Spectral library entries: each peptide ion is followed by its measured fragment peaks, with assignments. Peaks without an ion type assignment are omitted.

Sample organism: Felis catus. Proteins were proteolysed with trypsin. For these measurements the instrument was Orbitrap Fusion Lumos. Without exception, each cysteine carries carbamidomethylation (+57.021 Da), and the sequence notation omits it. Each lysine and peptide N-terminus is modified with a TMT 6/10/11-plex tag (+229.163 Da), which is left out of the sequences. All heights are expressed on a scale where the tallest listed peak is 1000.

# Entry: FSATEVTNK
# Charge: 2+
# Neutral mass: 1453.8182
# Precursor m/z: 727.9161
m/e;Relative;annotation
230.170;1000;tag ion
376.274;240;y1
377.238;191;b1
535.307;172;b3
591.369;212;y3
718.911;212;parent-H2O++
765.395;353;b5
864.466;196;b6
991.573;154;y7
1078.591;218;y8
Est. probability: 99%